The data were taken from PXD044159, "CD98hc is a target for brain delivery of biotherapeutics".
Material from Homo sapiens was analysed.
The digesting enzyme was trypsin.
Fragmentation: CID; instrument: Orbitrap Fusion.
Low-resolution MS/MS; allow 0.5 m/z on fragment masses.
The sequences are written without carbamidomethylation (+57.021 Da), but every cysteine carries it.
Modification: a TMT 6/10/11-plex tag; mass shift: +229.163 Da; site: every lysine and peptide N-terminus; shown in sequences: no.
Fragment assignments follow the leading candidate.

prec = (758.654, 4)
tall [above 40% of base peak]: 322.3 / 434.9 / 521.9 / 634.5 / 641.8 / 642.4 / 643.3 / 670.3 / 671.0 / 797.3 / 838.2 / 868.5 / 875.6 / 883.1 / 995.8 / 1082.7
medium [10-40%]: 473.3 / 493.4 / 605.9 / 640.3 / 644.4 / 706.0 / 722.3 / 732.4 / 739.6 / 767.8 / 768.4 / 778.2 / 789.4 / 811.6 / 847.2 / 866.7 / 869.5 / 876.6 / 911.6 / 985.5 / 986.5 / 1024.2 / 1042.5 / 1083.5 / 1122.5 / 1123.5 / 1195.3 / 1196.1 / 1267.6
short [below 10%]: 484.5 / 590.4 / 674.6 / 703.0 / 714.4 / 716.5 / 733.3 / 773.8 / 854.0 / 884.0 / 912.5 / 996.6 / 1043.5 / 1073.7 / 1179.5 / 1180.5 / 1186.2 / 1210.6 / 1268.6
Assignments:
473.3: y2
643.3: y4
322.3: y4²⁺
714.4: y5
868.5: y7
434.9: y7²⁺
641.8: y11²⁺
670.3: y12²⁺
706.0: y13²⁺
778.2: y15²⁺
883.1: y17²⁺
911.6: y18²⁺
995.8: y20²⁺
1024.2: y21²⁺
732.4: b6
789.4: b7
985.5: b9
1042.5: b10
1210.6: b12
605.9: b12²⁺
1267.6: b13
739.6: b15²⁺
767.8: b16²⁺
811.6: b17²⁺
847.2: b18²⁺
875.6: b19²⁺
1082.7: b23²⁺
1195.3: b26²⁺
838.2: b18-H2O²⁺
1186.2: b26-H2O²⁺
1073.7: y22²⁺ or b23-H2O²⁺
644.4: y4 M+1
733.3: b6 M+1
869.5: y7 M+1
986.5: b9 M+1
1043.5: b10 M+1
1268.6: b13 M+1
Candidates, best first:
  GSDGSVGPVGPAGPIGSAGPP[Oxidation]GFPGAP[Oxidation]GPK (0.70)
Observed mass: 3030.587 Da